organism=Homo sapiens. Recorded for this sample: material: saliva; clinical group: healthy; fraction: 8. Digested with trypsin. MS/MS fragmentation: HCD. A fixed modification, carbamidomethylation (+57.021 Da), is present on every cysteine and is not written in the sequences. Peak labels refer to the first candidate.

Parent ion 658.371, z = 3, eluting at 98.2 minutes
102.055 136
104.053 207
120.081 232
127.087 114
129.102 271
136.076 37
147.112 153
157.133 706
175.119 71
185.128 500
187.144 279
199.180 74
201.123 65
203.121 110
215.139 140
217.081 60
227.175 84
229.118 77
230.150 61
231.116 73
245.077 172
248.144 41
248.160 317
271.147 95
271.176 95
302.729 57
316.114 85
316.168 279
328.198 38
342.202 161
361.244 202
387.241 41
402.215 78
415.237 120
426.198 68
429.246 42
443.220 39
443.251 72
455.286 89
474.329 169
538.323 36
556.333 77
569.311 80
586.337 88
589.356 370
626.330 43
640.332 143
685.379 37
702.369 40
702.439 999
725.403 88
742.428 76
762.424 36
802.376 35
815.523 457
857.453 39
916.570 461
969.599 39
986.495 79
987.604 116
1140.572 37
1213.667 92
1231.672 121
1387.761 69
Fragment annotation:
y1 +K	147.112
y2 +T	248.160
y3 +L	361.244
y4 +I	474.329
y5 +D	589.356
y6 +I	702.439
y7 +I	815.523
y8 +T	916.570
y9 +A	987.604
y11 +DE	1231.672
y13 +GV	1387.761
b2 +AI	185.128
b3 +M	316.168
b4 +V	415.237
b5 +K(+43.01)	586.337
b7 +GV	742.428
b8 +D	857.453
b9 +E	986.495
y1-H2O	129.102
y2-H2O	230.150
y9-H2O	969.599
y11-H2O	1213.667
y13-H2O^2	685.379
b5-NH3	569.311
b6-NH3	626.330
b7-NH3	725.403
b11-H2O	1140.572
a2	157.133
a4	387.241
internal TI-CO	187.144
internal II-CO	199.180
internal ID-CO	201.123
internal MV-CO	203.121
internal TI	215.139
internal DE-CO	217.081
internal II	227.175
internal ID	229.118
internal MV	231.116
internal DE	245.077
internal VK(+43.01)	271.176
internal DEA	316.114
internal VK(+43.01)G	328.198
internal IID	342.202
internal MVK(+43.01)	402.215
internal K(+43.01)GVD	443.220
internal TIID	443.251
internal IIDI	455.286
Imm-E	102.055
Imm-M	104.053
Call: AIMVK(+43.01)GVDEATIIDILTK - 0.99
PTMs: carbamylation on K5; Calculated mass: 1972.0915 Da; Intensity explained: 88%; Bonds covered: 15 of 17; Neutral mass: 1972.091 Da